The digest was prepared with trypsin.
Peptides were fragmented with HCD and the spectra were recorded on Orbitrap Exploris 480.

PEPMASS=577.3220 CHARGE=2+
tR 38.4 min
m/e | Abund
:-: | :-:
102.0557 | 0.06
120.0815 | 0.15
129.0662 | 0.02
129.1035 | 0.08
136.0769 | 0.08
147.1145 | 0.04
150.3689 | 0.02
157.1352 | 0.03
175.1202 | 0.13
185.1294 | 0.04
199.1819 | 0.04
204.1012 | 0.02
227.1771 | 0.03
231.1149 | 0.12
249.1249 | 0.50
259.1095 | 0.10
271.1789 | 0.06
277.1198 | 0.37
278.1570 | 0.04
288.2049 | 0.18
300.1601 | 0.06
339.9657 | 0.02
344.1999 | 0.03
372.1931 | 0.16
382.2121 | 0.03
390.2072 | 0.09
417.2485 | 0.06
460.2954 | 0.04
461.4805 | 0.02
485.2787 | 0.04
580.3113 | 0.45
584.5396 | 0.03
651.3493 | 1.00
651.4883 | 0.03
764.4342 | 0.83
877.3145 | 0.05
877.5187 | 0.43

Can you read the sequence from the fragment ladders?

The precursor at m/z 577.3220 with charge 2+ has a neutral mass of 1152.629 Da.

y ions: C-terminus first, starting mass water plus a proton (19.018):
y1 175.1202: +156.1024 = R
y2 288.2049: +113.0847 = L/I
y3 417.2485: +129.0436 = E
y4 580.3113: +163.0628 = Y
y5 651.3493: +71.0380 = A
y6 764.4342: +113.0849 = L/I
y7 877.5187: +113.0845 = L/I
Remaining mass between the last y ion and MH+: 276.12 = tentatively E + F, order unknown

We read the b series from the N-terminus, starting from a proton (1.007):
b2 277.1198: +276.1125 = tentatively E + F, order unknown
b3 390.2072: +113.0874 = L/I

What the steps support is {276.1125}LLAYELR; they leave the rest open. Leu and Ile weigh the same, so both are written L.

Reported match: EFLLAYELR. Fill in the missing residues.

276.1125 = EF (calculated 276.111)
Its calculated mass is 1152.618 Da, and the precursor gives 1152.629.

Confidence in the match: 0.99
Assigned peaks:
a1+: 102.0557
F immonium: 120.0815
Y immonium: 136.0769
internal LA-CO: 157.1352
y1+: 175.1202
internal LA: 185.1294
internal LL-CO: 199.1819
internal LL: 227.1771
a2+: 249.1249
b2-H2O+: 259.1095
y2-NH3+: 271.1789
b2+: 277.1198
y2+: 288.2049
b3-H2O+: 372.1931
b3+: 390.2072
y3+: 417.2485
b4-H2O+: 485.2787
y4+: 580.3113
y5+: 651.3493
y6+: 764.4342
y7+: 877.5187